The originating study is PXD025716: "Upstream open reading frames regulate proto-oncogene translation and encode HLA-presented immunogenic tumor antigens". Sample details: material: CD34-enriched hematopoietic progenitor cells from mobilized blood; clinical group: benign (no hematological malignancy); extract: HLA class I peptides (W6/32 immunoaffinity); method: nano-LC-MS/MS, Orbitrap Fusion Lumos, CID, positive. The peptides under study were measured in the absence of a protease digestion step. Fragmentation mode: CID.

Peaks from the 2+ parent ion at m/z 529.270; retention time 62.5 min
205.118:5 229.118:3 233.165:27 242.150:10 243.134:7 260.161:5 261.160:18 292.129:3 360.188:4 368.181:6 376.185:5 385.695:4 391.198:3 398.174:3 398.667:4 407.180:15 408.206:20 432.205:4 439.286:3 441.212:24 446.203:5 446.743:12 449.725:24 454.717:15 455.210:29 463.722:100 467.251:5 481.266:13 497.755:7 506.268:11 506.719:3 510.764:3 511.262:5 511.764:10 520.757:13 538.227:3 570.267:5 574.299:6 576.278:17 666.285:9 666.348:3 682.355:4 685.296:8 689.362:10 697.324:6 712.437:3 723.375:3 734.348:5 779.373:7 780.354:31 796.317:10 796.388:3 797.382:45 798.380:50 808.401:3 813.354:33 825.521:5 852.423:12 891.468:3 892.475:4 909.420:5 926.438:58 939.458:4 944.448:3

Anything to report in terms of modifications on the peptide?
No, nothing to report.

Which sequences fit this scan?
FLDGHDLQL
Assignment confidence: 99%

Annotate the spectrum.
260.16 is y2, 682.36 is y6, 797.38 is y7, 261.16 is b2, 376.19 is b3, 570.27 is b5, 685.30 is b6, 798.38 is b7, 926.44 is b8, 463.72 is b8++, 242.15 is y2-H2O, 243.13 is y2-NH3, 779.37 is y7-H2O, 454.72 is b8-H2O++, 455.21 is b8-NH3++, 233.17 is a2, 520.76 is prec-NH3++, 229.12 is internal LD

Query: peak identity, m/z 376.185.
At m/z 376.185 the ion is b3, which denotes the first 3 residues (FLD), charge 1+.

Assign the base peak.
That peak, m/z 463.722, is b8++: the first 8 residues (FLDGHDLQ), charge 2+.

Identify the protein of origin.
Myocardin-related transcription factor A (MRTFA, Q969V6), residues 917 to 925.